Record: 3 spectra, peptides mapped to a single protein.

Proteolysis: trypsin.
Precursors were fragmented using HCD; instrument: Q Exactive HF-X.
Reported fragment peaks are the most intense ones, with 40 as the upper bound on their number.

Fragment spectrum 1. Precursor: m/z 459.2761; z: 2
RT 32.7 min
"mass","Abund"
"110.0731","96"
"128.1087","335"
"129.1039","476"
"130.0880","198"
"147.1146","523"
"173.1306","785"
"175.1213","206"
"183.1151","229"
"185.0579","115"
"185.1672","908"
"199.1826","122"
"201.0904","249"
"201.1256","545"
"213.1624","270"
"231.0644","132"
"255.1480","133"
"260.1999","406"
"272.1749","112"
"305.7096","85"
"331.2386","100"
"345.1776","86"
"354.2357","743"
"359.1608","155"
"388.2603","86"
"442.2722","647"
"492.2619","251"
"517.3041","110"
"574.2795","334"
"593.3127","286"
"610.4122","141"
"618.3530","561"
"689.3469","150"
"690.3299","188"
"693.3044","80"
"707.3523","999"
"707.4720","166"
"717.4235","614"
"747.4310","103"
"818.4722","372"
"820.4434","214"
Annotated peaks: y_1 +K at 147.1146, y_2 +I at 260.1999, y_3 +Q at 388.2603, y_4 +E at 517.3041, y_5 +T at 618.3530, y_6 +V at 717.4235, y_7 +T at 818.4722, b_2 +VT at 201.1256, y_1-H2O at 129.1039, y_1-NH3 at 130.0880, b_2-H2O at 183.1151, a_2 at 173.1306, int(TEQ) at 359.1608
Plausible peptides: {"VTVTEQIK": "99%"}
Another precursor seems to contribute: VLNTGYPR (2+, m/z 460.26): y_1 at 175.1213, b_2 at 213.1624, y_2 at 272.1749, y_4 at 492.2619, y_5 at 593.3127, y_6 at 707.3523, y_7 at 820.4434

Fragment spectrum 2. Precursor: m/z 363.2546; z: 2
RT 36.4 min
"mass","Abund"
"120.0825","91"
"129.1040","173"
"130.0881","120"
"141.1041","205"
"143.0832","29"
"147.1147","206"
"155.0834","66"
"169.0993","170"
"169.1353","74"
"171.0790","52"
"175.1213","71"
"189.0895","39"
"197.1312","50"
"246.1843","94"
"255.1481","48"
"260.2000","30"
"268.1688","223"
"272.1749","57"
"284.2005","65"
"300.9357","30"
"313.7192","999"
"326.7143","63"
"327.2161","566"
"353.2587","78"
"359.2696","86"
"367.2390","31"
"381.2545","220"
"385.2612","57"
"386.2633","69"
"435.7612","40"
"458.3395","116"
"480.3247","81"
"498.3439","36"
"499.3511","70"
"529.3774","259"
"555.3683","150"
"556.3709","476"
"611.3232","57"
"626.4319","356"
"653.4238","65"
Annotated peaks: y_1 +K at 147.1147, y_2 +V at 246.1843, y_3 +I at 359.2696, y_4 +V at 458.3395, y_5 +A at 529.3774, y_6 +P at 626.4319, y_6^2 at 313.7192, b_2 +VP at 197.1312, b_3 +A at 268.1688, b_4 +V at 367.2390, b_5 +I at 480.3247, y_1-H2O at 129.1040, y_1-NH3 at 130.0881, a_2 at 169.1353, int(PA-CO) at 141.1041, int(PA) at 169.0993, int(AVI) at 284.2005, int(PAVI) at 381.2545
Plausible peptides: {"VPAVIVK": "99%"}

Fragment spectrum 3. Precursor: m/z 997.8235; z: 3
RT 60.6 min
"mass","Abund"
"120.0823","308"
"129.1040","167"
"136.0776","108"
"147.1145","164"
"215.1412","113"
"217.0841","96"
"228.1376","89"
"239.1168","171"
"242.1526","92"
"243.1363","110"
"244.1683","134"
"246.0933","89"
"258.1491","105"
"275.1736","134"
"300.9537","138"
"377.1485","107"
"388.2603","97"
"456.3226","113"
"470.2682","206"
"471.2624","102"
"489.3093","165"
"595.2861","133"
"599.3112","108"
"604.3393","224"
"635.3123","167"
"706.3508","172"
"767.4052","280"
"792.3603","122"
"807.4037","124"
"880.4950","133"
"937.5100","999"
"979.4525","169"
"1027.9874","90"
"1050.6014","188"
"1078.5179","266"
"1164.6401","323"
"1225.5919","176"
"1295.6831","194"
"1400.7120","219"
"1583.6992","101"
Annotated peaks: y_1 +K at 147.1145, y_2 +Q at 275.1736, y_3 +L at 388.2603, y_4 +T at 489.3093, y_5 +D at 604.3393, y_6 +Y at 767.4052, y_7 +L at 880.4950, y_8 +G at 937.5100, y_9 +I at 1050.6014, y_10 +N at 1164.6401, y_11 +M at 1295.6831, b_5 at 635.3123, b_6 +A at 706.3508, b_7 +T at 807.4037, b_9 +GD at 979.4525, b_10 +V at 1078.5179, b_11 +F at 1225.5919, b_15 at 1583.6992, b_15^2 at 792.3603, b_19^2 at 1027.9874, y_1-H2O at 129.1040, y_2-NH3 at 258.1491, int(TL) at 215.1412, int(DT) at 217.0841, int(NI) at 228.1376, int(LQ) at 242.1526, int(EL) at 243.1363, int(MN) at 246.0933, int(FGGD) at 377.1485, immonium F at 120.0823, immonium Y at 136.0776
Plausible peptides: {"KYEDVATGDVFGGDELMNIGLYDTLQK": "99%"}

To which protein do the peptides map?
Alpha-galactosidase (KII88_02205, A0AB35FY71, Leuconostoc gelidum).

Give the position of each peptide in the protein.
VPAVIVK (90-96), VTVTEQIK (620-627), KYEDVATGDVFGGDELMNIGLYDTLQK (693-719).

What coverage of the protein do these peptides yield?
The peptides cover 42 of the 738 residues, i.e. 6%.